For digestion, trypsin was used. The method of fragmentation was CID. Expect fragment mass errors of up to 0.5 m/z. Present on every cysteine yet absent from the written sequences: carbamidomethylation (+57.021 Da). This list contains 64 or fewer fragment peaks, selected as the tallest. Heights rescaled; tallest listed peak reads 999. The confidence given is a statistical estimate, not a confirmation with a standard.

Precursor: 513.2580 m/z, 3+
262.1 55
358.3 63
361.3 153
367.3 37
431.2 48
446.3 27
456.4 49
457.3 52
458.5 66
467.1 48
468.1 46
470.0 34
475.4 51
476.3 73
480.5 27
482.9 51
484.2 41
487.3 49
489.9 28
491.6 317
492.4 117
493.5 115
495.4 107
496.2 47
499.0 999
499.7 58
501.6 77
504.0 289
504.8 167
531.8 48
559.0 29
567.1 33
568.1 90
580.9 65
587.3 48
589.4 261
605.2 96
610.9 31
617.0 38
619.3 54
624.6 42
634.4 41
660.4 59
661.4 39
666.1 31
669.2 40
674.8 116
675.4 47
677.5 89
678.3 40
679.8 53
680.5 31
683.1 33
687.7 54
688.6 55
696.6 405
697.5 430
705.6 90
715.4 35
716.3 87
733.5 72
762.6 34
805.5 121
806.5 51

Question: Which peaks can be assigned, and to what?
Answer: {"361.3": "y3 +VDK", "476.3": "y4 +D", "605.2": "y5 +E", "697.5": "y12^2", "457.3": "b4", "677.5": "b6 +GY", "805.5": "b7 +K", "589.4": "b10^2 +QED", "696.6": "b12^2 +VD", "716.3": "y6-NH3", "504.0": "y8-H2O^2", "678.3": "b6 iso1", "806.5": "b7 iso1"}

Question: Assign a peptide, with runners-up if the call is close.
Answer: [+43.0058]-TGVRGYKQEDVDK (85%)